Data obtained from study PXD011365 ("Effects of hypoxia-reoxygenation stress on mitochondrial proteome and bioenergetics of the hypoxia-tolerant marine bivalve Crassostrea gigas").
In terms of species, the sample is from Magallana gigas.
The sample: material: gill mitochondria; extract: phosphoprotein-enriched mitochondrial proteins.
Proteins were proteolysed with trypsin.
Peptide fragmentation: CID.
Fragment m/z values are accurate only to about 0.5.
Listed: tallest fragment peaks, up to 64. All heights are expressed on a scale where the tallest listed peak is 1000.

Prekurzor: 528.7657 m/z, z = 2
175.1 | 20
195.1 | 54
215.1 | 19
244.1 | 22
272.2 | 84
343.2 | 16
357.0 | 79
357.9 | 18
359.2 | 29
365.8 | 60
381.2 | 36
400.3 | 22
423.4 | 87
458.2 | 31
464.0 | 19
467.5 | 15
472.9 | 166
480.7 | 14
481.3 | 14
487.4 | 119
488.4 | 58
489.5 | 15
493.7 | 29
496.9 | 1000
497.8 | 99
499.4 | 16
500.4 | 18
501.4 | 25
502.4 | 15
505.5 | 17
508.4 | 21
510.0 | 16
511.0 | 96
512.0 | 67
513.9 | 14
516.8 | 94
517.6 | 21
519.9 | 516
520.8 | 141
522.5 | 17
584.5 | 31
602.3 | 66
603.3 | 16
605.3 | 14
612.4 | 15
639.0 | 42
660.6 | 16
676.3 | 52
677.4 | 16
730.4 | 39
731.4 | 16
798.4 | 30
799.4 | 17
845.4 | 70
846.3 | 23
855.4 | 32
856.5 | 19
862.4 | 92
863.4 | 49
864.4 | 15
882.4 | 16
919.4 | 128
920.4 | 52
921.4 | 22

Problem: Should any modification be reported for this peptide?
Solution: Yes, oxidation on M6.

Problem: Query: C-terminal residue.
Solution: Arginine [R].

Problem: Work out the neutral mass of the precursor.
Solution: With 1.00728 as the proton mass, (m/z − 1.00728) × 2 = 1055.517 Da.

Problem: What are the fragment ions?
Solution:
175.1: y1
359.2: y3
458.2: y4
676.3: y6
862.4: y8
919.4: y9
195.1: b2
381.2: b4
845.4: y8-17
519.9: precursor-18^2
677.4: y6 M+1
846.3: y8-17 M+1
863.4: y8 M+1
920.4: y9 M+1

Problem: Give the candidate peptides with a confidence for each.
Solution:
#1 HGGEAM(+15.99)VAIR 0.99